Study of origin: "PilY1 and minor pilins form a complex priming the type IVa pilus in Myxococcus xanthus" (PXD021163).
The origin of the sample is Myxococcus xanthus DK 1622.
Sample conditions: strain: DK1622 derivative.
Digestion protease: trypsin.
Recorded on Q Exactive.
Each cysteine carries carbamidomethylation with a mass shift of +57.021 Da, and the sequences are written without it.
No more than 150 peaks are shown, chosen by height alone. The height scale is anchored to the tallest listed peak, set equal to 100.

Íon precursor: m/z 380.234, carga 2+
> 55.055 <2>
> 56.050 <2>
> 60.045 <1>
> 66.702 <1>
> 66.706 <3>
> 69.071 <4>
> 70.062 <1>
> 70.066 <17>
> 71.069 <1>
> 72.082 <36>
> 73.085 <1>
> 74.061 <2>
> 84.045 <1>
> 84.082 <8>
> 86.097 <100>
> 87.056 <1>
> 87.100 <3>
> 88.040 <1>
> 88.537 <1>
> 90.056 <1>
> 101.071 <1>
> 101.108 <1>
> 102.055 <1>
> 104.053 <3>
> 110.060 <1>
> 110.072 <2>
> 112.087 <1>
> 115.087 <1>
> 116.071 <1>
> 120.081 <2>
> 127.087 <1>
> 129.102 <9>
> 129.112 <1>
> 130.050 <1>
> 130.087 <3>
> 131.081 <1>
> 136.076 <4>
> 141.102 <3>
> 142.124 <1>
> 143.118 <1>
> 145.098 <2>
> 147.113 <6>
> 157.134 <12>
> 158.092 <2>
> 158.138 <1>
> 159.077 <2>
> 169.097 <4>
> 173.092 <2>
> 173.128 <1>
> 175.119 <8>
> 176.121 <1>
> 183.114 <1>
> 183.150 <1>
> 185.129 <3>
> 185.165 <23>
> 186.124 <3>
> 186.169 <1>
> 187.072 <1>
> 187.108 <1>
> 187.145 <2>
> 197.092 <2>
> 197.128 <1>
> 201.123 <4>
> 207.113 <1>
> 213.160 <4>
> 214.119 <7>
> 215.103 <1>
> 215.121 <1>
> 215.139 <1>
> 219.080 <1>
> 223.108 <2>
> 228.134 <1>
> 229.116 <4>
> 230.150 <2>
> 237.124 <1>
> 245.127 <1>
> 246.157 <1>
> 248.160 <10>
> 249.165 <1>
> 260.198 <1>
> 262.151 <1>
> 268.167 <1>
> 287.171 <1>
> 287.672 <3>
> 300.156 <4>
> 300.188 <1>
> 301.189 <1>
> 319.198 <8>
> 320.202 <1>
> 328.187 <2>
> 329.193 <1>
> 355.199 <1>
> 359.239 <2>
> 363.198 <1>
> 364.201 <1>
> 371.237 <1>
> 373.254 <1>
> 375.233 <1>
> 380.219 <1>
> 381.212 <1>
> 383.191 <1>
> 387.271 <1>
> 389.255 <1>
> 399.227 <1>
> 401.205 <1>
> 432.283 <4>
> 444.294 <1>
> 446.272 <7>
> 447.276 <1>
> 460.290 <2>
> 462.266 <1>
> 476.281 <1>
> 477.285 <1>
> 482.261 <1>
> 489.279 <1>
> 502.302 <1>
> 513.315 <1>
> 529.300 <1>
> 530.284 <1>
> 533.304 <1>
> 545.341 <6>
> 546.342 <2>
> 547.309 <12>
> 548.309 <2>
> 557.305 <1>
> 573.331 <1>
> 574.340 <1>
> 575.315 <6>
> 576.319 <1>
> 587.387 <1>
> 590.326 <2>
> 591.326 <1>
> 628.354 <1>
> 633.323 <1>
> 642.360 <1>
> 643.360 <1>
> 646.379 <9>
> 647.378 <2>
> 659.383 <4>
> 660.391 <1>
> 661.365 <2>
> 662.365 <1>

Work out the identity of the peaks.
* 147.113 = y(1) +K
* 248.160 = y(2) +T
* 319.198 = y(3) +A
* 432.283 = y(4) +I
* 547.309 = y(5) +D
* 646.379 = y(6) +V
* 213.160 = b(2) +IV
* 328.187 = b(3) +D
* 129.102 = y(1)-H2O
* 130.087 = y(1)-NH3
* 230.150 = y(2)-H2O
* 301.189 = y(3)-H2O
* 529.300 = y(5)-H2O
* 530.284 = y(5)-NH3
* 185.165 = a(2)
* 300.188 = a(3)
* 145.098 = int(AT-CO)
* 157.134 = int(IA-CO)
* 173.092 = int(AT)
* 185.129 = int(IA)
* 187.108 = int(VD-CO)
* 201.123 = int(DI-CO)
* 215.103 = int(VD)
* 229.116 = int(DI)
* 300.156 = int(DIA)
* 399.227 = int(VDIA)
* 401.205 = int(DIAT)
* 72.082 = Imm-V
* 74.061 = Imm-T
* 84.082 = Imm-K-NH3
* 86.097 = Imm-L/I
* 88.040 = Imm-D
* 101.108 = Imm-K
* 73.085 = Imm-V isotope
* 87.100 = Imm-L/I isotope
* 158.138 = int(IA-CO) isotope
* 186.169 = a(2) isotope
* 249.165 = y(2) isotope
* 320.202 = y(3) isotope
* 329.193 = b(3) isotope
* 548.309 = y(5) isotope
* 647.378 = y(6) isotope

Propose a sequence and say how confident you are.
IVDIATK
Conf.: very high